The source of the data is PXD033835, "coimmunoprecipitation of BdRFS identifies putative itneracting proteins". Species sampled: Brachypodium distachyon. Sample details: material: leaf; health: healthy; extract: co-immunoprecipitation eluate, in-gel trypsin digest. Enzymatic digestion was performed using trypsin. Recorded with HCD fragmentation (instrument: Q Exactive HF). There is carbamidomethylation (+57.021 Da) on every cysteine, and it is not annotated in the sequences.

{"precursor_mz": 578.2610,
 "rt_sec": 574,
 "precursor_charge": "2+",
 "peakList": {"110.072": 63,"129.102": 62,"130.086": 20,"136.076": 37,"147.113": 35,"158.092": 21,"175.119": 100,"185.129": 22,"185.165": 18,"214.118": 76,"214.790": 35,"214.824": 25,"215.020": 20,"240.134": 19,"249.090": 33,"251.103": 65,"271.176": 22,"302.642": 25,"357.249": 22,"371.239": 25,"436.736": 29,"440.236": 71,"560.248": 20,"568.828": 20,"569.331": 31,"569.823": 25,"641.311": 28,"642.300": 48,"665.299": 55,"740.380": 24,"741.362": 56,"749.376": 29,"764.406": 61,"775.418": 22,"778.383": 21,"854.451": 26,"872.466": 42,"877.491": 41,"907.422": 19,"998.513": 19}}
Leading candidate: M[Oxidation]TEIGGDNFR - very likely
Chemical formula: C47H74N14O18S; Precursor mass error: +4.2 ppm; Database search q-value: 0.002; Taxon: Brachypodium distachyon; Observed mass: 1154.507 Da; Order not fixed by the main ion series: M1-T2, G5-F9
Interpreted peaks:
158.09 → y(1)-NH3
175.12 → y(1)
249.09 → b(2)
665.30 → y(6)
778.38 → y(7)
907.42 → y(8)